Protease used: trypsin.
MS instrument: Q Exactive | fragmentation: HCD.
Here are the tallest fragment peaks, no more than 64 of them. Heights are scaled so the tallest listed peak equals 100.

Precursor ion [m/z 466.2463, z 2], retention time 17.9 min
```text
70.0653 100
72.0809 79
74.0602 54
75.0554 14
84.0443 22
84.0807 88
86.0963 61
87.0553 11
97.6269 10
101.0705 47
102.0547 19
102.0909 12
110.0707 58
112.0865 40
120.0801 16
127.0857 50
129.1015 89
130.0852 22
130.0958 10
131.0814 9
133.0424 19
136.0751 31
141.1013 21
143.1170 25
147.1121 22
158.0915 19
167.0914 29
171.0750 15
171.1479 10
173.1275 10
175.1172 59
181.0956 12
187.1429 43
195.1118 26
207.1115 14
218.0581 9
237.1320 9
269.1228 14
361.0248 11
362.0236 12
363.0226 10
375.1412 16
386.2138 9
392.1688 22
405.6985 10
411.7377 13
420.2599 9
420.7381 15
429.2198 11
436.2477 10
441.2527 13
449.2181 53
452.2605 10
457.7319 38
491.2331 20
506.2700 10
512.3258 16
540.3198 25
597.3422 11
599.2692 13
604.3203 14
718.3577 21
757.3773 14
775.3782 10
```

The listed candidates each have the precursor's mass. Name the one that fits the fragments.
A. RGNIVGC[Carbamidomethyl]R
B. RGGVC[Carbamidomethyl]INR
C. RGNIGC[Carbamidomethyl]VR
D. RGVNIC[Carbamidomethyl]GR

RGNIVGC[Carbamidomethyl]R, candidate A.

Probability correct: 99%
Marked peaks: imm V = 72.08 | imm L/I = 86.10 | imm N = 87.06 | imm R-NH3 = 112.09 | imm C(cam) = 133.04 | y1-NH3 = 158.09 | y1 = 175.12 | y3-NH3 = 375.14 | y3 = 392.17 | b4 = 441.25 | prec-NH3^2 = 457.73 | y4 = 491.23 | a5 = 512.33 | b5 = 540.32 | b6 = 597.34 | y5 = 604.32 | y6 = 718.36 | b7 = 757.38 | y7 = 775.38